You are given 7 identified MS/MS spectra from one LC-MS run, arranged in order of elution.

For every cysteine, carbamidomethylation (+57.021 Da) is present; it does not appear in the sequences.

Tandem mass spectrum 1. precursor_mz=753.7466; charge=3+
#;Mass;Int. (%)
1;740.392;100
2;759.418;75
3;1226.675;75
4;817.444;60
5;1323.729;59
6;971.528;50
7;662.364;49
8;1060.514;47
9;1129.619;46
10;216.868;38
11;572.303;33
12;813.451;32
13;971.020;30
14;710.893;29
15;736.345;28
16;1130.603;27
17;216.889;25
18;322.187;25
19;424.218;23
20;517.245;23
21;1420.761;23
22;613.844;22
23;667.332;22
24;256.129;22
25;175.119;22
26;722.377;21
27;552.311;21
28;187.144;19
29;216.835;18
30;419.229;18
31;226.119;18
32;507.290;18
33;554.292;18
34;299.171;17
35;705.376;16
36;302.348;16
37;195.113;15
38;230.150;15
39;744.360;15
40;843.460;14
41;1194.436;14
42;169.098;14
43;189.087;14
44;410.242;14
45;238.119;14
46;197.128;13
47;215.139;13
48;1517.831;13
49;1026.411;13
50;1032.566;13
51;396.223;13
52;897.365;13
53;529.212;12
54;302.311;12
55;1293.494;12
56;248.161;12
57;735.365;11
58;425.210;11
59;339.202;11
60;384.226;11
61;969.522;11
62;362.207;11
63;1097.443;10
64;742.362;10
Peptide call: STKPSAPAPPPPPSKPTVSASGAK as its M+2 isotope
Match confidence: 0.90
Precursor neutral mass: 2258.218 Da (M+2 peak)
Ions assigned: 740.39 is b8+, 759.42 is y16++, 1226.68 is y13+, 817.44 is y9+, 1323.73 is y14+, 971.53 is y21++ isotope, 662.36 is y14++, 1129.62 is y12+, 572.30 is b6+, 971.02 is y21++, 710.89 is y15++, 424.22 is PSAPA internal, 1420.76 is y15+, 613.84 is y13++, 256.13 is PSA internal, 722.38 is b8-H2O+, 419.23 is b9++, 507.29 is PPPSK internal, 554.29 is b6-H2O+, 299.17 is b3-H2O+, 195.11 is PP internal, 230.15 is TK internal, 843.46 is y18++, 169.10 is AP internal, 189.09 is b2+, 410.24 is PPSK internal, 238.12 is PSA-H2O internal, 1517.83 is y16+, 1032.57 is y11+, 396.22 is b4-H2O+, 384.23 is KPSA internal, 362.21 is y4+

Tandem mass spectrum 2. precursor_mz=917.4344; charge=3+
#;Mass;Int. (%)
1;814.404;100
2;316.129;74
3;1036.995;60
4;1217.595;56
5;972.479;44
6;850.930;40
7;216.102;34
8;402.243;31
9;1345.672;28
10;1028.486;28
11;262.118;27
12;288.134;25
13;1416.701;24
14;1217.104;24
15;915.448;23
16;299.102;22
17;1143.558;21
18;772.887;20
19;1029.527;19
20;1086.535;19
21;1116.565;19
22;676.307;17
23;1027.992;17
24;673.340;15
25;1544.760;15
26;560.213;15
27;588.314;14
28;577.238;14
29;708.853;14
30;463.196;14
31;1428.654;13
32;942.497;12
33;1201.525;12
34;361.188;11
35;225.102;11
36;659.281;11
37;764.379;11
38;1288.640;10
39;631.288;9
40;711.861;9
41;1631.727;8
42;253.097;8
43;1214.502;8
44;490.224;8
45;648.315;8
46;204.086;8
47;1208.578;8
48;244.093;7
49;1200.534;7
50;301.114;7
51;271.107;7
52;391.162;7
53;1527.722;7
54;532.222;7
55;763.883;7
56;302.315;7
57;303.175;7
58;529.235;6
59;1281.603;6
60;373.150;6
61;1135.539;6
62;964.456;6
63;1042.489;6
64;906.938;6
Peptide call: WEFNVENEGVQAGATSSKPEADVQR as its M+2 isotope
Match confidence: 0.99
Protein: Mitotic spindle checkpoint protein MAD2 (QR46_3417, A0A132NRC3)
Precursor neutral mass: 2749.281 Da (M+2 peak)
Ions assigned: 814.40 is y7+, 316.13 is b2+, 1037.00 is y20++, 1217.60 is y11+, 972.48 is y19++, 850.93 is y17++, 402.24 is y3+, 1345.67 is y13+, 1028.49 is y20-NH3++, 262.12 is FN internal, 288.13 is a2+, 1416.70 is y14+, 1217.10 is y23++, 915.45 is y18++, 1143.56 is y22++, 772.89 is y15++, 1029.53 is y9+, 1086.54 is y21++, 1116.57 is y10+, 676.31 is b5+, 1027.99 is y20-H2O++, 673.34 is y13++, 1544.76 is y15+, 560.21 is b4-NH3+, 588.31 is y5+, 577.24 is b4+, 708.85 is y14++, 463.20 is b3+, 942.50 is y8+, 361.19 is FNV internal, 659.28 is b5-NH3+, 764.38 is y15-NH3++, 1288.64 is y12+, 648.32 is a5+, 1208.58 is y23-NH3++, 244.09 is EN internal, 301.11 is NEG internal, 391.16 is EFN internal, 1527.72 is y15-NH3+, 763.88 is y15-H2O++, 303.18 is y2+, 1281.60 is y24++, 373.15 is EFN-H2O internal, 906.94 is y18-NH3++

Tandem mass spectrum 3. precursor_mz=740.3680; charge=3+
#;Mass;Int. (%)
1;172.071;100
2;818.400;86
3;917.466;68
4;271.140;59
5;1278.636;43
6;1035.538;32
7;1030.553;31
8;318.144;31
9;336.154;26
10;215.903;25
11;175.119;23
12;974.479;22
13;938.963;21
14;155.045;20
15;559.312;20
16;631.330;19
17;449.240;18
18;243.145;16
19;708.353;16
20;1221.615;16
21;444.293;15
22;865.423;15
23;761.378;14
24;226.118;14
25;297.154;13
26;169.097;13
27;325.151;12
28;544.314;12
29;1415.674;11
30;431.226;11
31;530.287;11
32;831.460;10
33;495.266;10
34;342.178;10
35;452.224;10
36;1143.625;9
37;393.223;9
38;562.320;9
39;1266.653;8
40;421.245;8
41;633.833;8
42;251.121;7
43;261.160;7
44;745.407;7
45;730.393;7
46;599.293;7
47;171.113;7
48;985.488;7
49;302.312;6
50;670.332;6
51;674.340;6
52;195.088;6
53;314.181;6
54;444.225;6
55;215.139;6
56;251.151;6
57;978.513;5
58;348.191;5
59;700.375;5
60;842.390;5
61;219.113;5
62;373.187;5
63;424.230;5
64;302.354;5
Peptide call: GNVAFGSGLHGWGFTVTHFAR as its M+1 isotope
Match confidence: 0.99
Protein: Protein Translation Elongation factor 2 (EF-2) (QR46_1356, A0A132NX19)
Precursor neutral mass: 2218.082 Da (M+1 peak)
Ions assigned: 172.07 is b2+, 271.14 is b3+, 1278.64 is y11+, 1035.54 is y9+, 175.12 is y1+, 974.48 is y18++, 938.96 is y17++, 155.05 is b2-NH3+, 631.33 is y5+, 449.24 is FTVT internal, 243.15 is a3+, 708.35 is y12++, 1221.62 is y10+, 865.42 is y16++, 325.15 is b4-NH3+, 1415.67 is y12+, 530.29 is y4+, 342.18 is b4+, 393.22 is y3+, 730.39 is y6+, 171.11 is VA internal, 195.09 is HG internal, 314.18 is a4+, 251.15 is LH internal, 978.51 is y8+, 348.19 is FTV internal, 219.11 is AF internal

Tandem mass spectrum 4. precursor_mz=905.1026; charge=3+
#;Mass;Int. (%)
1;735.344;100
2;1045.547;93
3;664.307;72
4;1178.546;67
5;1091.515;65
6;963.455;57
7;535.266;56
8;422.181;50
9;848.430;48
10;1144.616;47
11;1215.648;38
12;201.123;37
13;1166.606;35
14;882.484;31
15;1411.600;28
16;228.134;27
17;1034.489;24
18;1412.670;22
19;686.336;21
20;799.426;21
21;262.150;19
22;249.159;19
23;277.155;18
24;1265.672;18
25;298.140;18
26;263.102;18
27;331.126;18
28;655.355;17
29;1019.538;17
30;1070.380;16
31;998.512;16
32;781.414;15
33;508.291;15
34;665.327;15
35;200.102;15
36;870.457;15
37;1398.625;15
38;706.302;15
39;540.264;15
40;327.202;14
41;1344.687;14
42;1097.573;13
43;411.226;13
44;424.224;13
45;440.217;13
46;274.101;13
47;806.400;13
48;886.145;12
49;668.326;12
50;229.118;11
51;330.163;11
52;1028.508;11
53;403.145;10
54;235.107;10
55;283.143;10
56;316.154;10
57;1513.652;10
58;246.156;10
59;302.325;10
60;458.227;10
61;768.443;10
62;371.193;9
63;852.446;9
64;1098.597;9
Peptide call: EVSLEQIAQVTDGYSGADLAEICSR as its M+2 isotope
Match confidence: 0.99
Precursor neutral mass: 2712.286 Da (M+2 peak)
Ions assigned: 735.34 is y6+, 664.31 is y5+, 1178.55 is y11+, 1091.52 is y10+, 963.46 is y8+, 535.27 is y4+, 422.18 is y3+, 848.43 is y7+, 201.12 is a2+, 228.13 is QV internal, 1034.49 is y9+, 686.34 is b6+, 799.43 is b7+, 262.15 is y2+, 298.14 is b3-H2O+, 331.13 is SGAD internal, 998.51 is b9+, 781.41 is b7-H2O+, 200.10 is AQ internal, 870.46 is b8+, 1398.63 is y13+, 540.26 is b5-H2O+, 1097.57 is b10+, 411.23 is b4-H2O+, 274.10 is TDG internal, 668.33 is b6-H2O+, 229.12 is b2+, 330.16 is SLE internal, 316.15 is b3+, 1513.65 is y14+, 458.23 is SLEQ internal, 371.19 is LEQ internal, 852.45 is b8-H2O+

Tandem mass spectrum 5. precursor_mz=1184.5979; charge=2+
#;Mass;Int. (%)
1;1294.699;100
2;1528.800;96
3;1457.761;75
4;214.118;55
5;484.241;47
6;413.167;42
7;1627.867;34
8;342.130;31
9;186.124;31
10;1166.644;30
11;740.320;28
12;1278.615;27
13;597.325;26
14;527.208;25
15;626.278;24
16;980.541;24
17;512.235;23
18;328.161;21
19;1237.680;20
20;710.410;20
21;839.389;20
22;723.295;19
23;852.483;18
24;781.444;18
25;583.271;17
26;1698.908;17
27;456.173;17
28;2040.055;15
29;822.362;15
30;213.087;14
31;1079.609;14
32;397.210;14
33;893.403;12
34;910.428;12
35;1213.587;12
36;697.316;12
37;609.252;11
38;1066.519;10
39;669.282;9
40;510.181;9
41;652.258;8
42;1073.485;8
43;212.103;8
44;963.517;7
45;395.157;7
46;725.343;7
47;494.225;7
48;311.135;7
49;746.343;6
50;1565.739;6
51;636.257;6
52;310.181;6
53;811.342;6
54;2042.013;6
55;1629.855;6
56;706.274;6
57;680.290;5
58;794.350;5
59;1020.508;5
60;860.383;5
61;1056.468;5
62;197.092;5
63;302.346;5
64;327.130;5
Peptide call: NVNPDEAVAYGASVQAALLSSYK as its M+1 isotope
Match confidence: 0.99
Protein: Cytosolic HSP70 (QR46_4664, A0A132NNL3)
Precursor neutral mass: 2367.181 Da (M+1 peak)
Ions assigned: 1294.70 is y13+, 1528.80 is y15+, 1457.76 is y14+, 214.12 is b2+, 484.24 is y4+, 413.17 is PDEA internal, 1627.87 is y16+, 342.13 is PDE internal, 186.12 is a2+, 1166.64 is y11+, 740.32 is b7+, 597.33 is y5+, 980.54 is y9+, 512.24 is PDEAV internal, 328.16 is b3+, 1237.68 is y12+, 710.41 is y6+, 839.39 is b8+, 723.30 is b7-NH3+, 852.48 is y8+, 781.44 is y7+, 583.27 is PDEAVA internal, 1698.91 is y17+, 456.17 is NPDE internal, 822.36 is b8-NH3+, 213.09 is PD internal, 1079.61 is y10+, 397.21 is y3+, 893.40 is b9-NH3+, 910.43 is b9+, 669.28 is b6+, 652.26 is b6-NH3+, 1073.49 is b10+, 212.10 is NP internal, 963.52 is y9-NH3+, 311.14 is b3-NH3+, 1020.51 is y20++, 1056.47 is b10-NH3+, 197.09 is b2-NH3+, 327.13 is NPD internal

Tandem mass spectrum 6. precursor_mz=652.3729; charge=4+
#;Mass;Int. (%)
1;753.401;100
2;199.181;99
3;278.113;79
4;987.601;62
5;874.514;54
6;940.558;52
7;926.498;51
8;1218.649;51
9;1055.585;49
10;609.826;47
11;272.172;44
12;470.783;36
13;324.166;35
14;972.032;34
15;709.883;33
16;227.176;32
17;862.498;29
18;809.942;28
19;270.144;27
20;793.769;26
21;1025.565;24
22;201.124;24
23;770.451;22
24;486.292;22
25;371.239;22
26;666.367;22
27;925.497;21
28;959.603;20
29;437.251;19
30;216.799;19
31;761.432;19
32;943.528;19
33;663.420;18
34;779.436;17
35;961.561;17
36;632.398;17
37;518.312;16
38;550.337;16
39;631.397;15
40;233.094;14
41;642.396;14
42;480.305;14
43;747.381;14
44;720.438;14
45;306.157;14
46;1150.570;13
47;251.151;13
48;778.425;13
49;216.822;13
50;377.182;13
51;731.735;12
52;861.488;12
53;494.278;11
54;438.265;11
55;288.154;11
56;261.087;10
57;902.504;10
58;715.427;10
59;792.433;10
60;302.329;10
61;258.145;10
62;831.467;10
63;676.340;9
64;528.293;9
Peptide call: LLSVHLGPGLLSSIYDGIQRPLEK as its M+1 isotope
Match confidence: 0.99
Protein: H(+)-transporting two-sector ATPase (QR46_3906, A0A132NQY7)
Precursor neutral mass: 2605.462 Da (M+1 peak)
Ions assigned: 753.40 is y13++, 199.18 is a2+, 987.60 is b10+, 874.51 is b9+, 940.56 is y8+, 1218.65 is y10+, 1055.59 is y9+, 609.83 is y10++, 470.78 is y8++, 324.17 is SVH internal, 972.03 is y18++, 709.88 is y12++, 227.18 is b2+, 809.94 is y14++, 270.14 is LSS-H2O internal, 793.77 is y22+++, 201.12 is LS internal, 770.45 is y6+, 486.29 is y4+, 666.37 is y11++, 959.60 is a10+, 437.25 is LSVH internal, 943.53 is y17++, 663.42 is b6+, 550.34 is b5+, 642.40 is y5+, 720.44 is b7+, 306.16 is SVH-H2O internal, 251.15 is HL internal, 731.74 is y20+++, 288.15 is LSS internal, 258.15 is y2-H2O+, 831.47 is y23+++, 528.29 is y9++

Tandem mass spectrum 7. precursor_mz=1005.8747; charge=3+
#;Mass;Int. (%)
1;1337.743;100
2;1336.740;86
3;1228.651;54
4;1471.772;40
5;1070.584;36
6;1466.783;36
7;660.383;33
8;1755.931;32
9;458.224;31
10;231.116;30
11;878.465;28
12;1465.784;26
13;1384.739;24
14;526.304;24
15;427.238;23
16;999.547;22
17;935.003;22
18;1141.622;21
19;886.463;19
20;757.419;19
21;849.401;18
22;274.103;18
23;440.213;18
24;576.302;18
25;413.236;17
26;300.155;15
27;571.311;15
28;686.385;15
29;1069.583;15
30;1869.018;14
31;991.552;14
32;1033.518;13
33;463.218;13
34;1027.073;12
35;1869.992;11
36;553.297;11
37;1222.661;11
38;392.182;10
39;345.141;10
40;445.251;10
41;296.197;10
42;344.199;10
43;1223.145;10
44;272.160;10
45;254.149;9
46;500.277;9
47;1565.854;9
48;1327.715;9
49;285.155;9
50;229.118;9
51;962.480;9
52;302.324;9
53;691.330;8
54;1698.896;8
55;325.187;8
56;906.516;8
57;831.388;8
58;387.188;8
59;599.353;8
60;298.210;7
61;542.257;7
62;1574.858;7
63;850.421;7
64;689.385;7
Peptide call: LASADIYDLAIIGGGISGVSAALEASHTTLK as its M+1 isotope
Match confidence: 0.99
Precursor neutral mass: 3014.602 Da (M+1 peak)
Ions assigned: 1228.65 is y12+, 1471.77 is y15+, 1070.58 is y10+, 1755.93 is y19+, 458.22 is b5+, 878.47 is y19++, 1384.74 is y14+, 999.55 is y9+, 935.00 is y20++, 1141.62 is y11+, 886.46 is y8+, 757.42 is y7+, 849.40 is b8+, 274.10 is SAD internal, 440.21 is b5-H2O+, 413.24 is DLAI internal, 300.16 is ADI internal, 571.31 is b6+, 686.39 is y6+, 1869.02 is y20+, 991.55 is y21++, 1033.52 is b10+, 463.22 is ADIY internal, 1027.07 is y22++, 553.30 is b6-H2O+, 1222.66 is y25++, 392.18 is DIY internal, 345.14 is ASAD internal, 272.16 is b3+, 254.15 is b3-H2O+, 500.28 is y9++, 1327.72 is y13+, 285.16 is IGGG internal, 229.12 is DI internal, 962.48 is b9+, 1698.90 is y18+, 325.19 is b4-H2O+, 831.39 is b8-H2O+, 387.19 is SADI internal, 599.35 is y5+, 298.21 is LAI internal

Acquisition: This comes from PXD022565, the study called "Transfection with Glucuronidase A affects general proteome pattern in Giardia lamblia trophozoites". In terms of species, the sample is from Giardia duodenalis assemblage B. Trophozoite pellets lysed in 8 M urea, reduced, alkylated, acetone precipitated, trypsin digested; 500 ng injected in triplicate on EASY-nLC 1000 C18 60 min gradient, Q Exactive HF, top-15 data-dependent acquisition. The digest was prepared with trypsin. Instrument = Q Exactive HF; fragmentation = HCD.